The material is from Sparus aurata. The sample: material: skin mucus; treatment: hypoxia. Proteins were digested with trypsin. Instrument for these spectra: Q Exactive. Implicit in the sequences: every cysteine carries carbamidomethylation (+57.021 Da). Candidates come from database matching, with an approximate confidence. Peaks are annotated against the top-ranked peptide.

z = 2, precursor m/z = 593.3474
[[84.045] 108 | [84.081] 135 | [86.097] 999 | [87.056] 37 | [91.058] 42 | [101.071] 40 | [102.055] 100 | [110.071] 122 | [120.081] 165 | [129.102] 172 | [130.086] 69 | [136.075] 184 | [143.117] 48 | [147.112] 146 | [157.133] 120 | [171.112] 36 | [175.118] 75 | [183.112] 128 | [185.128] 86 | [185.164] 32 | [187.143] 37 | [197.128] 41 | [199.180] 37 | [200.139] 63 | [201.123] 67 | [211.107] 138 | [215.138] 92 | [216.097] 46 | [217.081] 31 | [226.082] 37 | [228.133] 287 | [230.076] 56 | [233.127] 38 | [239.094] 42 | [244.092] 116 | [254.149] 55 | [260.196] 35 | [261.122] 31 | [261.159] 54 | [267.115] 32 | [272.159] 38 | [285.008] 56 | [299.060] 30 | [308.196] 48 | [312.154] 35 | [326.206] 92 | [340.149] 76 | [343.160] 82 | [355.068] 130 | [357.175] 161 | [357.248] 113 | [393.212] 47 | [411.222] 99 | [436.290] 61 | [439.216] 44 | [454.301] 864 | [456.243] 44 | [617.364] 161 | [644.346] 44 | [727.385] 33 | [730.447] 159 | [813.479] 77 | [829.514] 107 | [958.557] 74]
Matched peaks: [(147.112, "y1 +K"), (260.196, "y2 +L"), (357.248, "y3 +P"), (454.301, "y4 +P"), (617.364, "y5 +Y"), (730.447, "y6 +L"), (829.514, "y7 +V"), (958.557, "y8 +E"), (228.133, "b2 +LN"), (357.175, "b3 +E"), (456.243, "b4 +V"), (129.102, "y1-H2O"), (130.086, "y1-NH3"), (436.290, "y4-H2O"), (211.107, "b2-NH3"), (340.149, "b3-NH3"), (439.216, "b4-NH3"), (200.139, "a2"), (216.097, "internal NE-CO"), (226.082, "internal NE-H2O"), (233.127, "internal YP-CO"), (244.092, "internal NE"), (261.122, "internal YP"), (308.196, "internal PPL"), (343.160, "internal NEV"), (84.045, "immonium E-H2O"), (84.081, "immonium K-NH3"), (86.097, "immonium L/I"), (87.056, "immonium N"), (102.055, "immonium E"), (136.075, "immonium Y")]
Top hit: LNEVLYPPLK (confidence 99%)
PTMs: none | Monoisotopic mass: 1184.6805 Da | Error: -0.2 ppm | Explained intensity: 69% | Protein: 1-phosphatidylinositol 4,5-bisphosphate phosphodiesterase (PLCB3, A0A671Z1H4) | Position in protein: 269-278 | Order not fixed by the main ion series: L1-N2